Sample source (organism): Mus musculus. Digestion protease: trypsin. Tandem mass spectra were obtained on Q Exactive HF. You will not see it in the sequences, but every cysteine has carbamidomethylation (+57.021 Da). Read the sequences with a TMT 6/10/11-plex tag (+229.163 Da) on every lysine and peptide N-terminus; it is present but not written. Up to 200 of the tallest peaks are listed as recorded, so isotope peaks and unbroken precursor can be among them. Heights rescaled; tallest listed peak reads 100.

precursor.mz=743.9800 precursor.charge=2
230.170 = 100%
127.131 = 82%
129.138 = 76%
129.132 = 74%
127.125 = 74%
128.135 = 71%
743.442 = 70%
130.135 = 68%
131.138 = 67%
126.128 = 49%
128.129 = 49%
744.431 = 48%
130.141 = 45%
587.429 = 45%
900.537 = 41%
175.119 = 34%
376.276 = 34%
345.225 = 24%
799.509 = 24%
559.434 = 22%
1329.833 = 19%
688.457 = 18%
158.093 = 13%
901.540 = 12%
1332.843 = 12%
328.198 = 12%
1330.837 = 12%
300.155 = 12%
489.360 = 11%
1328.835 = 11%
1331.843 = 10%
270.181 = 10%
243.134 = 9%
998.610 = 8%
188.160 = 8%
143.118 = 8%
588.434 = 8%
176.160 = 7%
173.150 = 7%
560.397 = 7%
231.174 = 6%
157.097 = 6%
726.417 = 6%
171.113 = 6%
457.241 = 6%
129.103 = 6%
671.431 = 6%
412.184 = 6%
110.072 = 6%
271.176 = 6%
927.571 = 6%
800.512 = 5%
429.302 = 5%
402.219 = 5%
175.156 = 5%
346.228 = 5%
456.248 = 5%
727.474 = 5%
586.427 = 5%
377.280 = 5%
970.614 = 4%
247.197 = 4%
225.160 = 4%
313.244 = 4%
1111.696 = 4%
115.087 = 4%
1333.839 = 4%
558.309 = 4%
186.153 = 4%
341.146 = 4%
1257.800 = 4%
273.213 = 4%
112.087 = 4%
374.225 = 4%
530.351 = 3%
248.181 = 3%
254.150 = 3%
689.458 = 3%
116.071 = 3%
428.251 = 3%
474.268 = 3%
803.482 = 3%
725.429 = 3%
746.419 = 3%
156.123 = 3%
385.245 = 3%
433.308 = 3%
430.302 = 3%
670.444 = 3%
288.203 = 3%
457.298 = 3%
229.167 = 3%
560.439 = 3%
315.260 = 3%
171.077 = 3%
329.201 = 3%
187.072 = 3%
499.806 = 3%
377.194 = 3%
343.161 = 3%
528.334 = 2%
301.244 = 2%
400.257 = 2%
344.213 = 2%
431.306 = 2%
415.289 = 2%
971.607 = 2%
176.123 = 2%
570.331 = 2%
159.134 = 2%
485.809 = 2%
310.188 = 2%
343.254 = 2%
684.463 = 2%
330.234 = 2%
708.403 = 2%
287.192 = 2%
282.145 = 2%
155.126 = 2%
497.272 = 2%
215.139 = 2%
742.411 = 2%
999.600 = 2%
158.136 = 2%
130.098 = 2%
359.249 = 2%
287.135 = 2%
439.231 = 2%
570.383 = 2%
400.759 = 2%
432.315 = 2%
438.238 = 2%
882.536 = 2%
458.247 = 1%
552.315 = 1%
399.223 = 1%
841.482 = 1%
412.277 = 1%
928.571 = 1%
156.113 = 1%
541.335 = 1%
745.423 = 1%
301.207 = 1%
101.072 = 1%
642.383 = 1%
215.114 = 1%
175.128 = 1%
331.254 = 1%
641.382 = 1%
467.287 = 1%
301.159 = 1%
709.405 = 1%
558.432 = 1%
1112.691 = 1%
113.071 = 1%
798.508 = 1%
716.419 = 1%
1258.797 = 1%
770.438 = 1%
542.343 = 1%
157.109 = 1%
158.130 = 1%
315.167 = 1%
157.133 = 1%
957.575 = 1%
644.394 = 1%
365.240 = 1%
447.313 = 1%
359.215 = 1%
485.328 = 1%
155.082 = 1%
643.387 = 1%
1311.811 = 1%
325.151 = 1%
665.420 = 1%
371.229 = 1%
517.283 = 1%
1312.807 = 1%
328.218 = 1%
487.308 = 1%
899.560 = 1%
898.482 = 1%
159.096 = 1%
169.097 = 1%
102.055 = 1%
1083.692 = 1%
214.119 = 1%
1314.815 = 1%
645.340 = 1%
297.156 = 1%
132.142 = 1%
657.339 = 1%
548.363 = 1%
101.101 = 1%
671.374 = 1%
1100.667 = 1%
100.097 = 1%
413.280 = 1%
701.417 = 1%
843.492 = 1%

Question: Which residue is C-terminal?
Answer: K = lysine.

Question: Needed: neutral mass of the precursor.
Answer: 1485.945 Da [(m/z − 1.00728) × 2].

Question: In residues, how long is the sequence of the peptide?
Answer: The peptide has 7 residues.

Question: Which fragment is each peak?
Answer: 376.276 is y1 +K | 489.360 is y2 +I | 560.397 is y3 +A | 688.457 is y4 +Q | 803.482 is y5 +D | 900.537 is y6 +P | 587.429 is b1 +K | 799.509 is b3 +PD | 927.571 is b4 +Q | 998.610 is b5 +A | 499.806 is b5++ | 1111.696 is b6 +I | 359.249 is y1-NH3 | 670.444 is y4-H2O | 671.431 is y4-NH3 | 559.434 is a1 | 970.614 is a5 | 1083.692 is a6 | 341.146 is internal-PDQ | 412.184 is internal-PDQA | 101.072 is immonium Q | 230.170 is cleaved tag | 126.128 is reporter ion | 127.125 is reporter ion | 127.131 is reporter ion | 128.129 is reporter ion | 128.135 is reporter ion | 129.132 is reporter ion | 129.138 is reporter ion | 130.135 is reporter ion | 130.141 is reporter ion | 131.138 is reporter ion | 132.142 is reporter ion isotope | 231.174 is cleaved tag isotope | 377.280 is y1 isotope | 560.439 is a1 isotope | 588.434 is b1 isotope | 689.458 is y4 isotope | 800.512 is b3 isotope | 901.540 is y6 isotope | 928.571 is b4 isotope | 1112.691 is b6 isotope

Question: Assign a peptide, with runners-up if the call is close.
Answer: KPDQAIK
Estimated confidence: 90%
Also possible: n/a

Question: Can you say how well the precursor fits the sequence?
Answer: Expected m/z 743.9817; deviation -2.2 ppm.

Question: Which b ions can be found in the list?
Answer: b1, b3, b4, b5 and b6.